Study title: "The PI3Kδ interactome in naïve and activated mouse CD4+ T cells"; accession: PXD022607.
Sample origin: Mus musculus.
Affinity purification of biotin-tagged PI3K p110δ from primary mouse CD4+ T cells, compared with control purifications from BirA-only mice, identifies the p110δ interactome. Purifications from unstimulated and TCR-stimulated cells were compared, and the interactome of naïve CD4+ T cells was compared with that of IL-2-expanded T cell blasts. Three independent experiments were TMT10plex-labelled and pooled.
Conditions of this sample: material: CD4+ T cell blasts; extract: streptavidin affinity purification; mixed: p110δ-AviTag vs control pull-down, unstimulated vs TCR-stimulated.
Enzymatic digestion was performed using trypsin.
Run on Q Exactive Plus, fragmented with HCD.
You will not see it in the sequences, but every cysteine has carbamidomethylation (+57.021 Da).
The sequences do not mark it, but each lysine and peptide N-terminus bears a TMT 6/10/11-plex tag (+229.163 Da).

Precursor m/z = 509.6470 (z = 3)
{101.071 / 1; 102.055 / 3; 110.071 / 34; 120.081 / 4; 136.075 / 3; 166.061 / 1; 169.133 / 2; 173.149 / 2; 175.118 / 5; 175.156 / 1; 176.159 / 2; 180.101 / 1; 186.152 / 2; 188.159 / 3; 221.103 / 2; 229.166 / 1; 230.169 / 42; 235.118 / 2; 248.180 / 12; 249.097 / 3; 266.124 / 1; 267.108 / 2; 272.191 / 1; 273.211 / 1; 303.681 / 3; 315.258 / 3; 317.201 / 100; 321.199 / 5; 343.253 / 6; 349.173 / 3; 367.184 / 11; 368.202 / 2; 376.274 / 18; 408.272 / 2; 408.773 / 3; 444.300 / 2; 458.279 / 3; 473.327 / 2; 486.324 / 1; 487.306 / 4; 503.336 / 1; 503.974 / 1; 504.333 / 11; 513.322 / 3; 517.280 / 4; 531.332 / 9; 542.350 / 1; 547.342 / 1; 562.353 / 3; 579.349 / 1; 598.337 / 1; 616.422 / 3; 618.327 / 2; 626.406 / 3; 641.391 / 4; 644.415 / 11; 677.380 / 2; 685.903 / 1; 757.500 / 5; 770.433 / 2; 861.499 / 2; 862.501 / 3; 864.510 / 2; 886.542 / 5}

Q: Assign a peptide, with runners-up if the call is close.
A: ITSLIEHQK
Confidence: 99%

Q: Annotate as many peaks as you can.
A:
  101.07 immonium Q
  102.06 immonium E
  110.07 immonium H
  230.17 cleaved tag
  315.26 a1
  321.20 y3(2+)
  343.25 b1
  376.27 y1
  444.30 b2
  486.32 y2-H2O
  487.31 y2-NH3
  503.34 a3
  503.97 prec-NH3(3+)
  504.33 y2
  513.32 b3-H2O
  531.33 b3
  616.42 a4
  626.41 b4-H2O
  641.39 y3
  644.42 b4
  757.50 b5
  770.43 y4
  886.54 b6

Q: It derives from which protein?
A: Zinc finger protein with KRAB and SCAN domains 3 (Zkscan3, Q91VW9), residues 491 to 499.